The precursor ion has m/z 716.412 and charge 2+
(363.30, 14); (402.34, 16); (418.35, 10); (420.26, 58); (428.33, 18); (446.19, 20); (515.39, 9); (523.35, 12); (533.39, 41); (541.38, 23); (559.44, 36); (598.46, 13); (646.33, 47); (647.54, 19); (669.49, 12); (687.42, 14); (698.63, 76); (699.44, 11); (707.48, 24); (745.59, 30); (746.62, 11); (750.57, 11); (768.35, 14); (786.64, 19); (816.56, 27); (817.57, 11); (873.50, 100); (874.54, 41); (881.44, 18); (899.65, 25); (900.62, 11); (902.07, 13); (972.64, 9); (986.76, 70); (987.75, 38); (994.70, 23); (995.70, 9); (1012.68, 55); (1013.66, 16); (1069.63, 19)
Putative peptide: SGSTIIGAVLLGTSR
Match probability: 99%
Could also be: none close
Mods: none
Molecular formula: C61H110N18O21
Calculated mass: 1430.8093 Da
Intensity explained: 85%
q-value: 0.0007
Taxon: Clostridioides difficile
Assigned peaks:
* 363.30 = y3
* 402.34 = y4-18
* 418.35 = a5
* 420.26 = y4
* 428.33 = b5-18
* 446.19 = b5
* 515.39 = y5-18
* 533.39 = y5
* 541.38 = b6-18
* 559.44 = b6
* 598.46 = b7-18
* 646.33 = y6
* 669.49 = b8-18
* 687.42 = b8
* 707.48 = precursor-18^2
* 745.59 = y7
* 746.62 = y7+i
* 768.35 = b9-18
* 786.64 = b9
* 816.56 = y8
* 817.57 = y8+i
* 873.50 = y9
* 874.54 = y9+i
* 881.44 = b10-18
* 899.65 = b10
* 900.62 = b10+i
* 986.76 = y10
* 987.75 = y10+i
* 994.70 = b11-18
* 995.70 = b11-18+i
* 1012.68 = b11
* 1013.66 = b11+i
* 1069.63 = b12

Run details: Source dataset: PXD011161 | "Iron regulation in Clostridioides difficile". Sample: Clostridioides difficile 050-P50-2011. Sample details: material: cells (cytoplasmic proteome); genotype: wild type; treatment: high iron; dose: 15 µM iron; time: exponential growth phase; medium: Clostridium difficile minimal medium (CDMM). Enzymatic digestion was performed using trypsin. How were the spectra acquired? On LTQ Orbitrap Elite, using CID. Fragment m/z values are accurate only to about 0.5.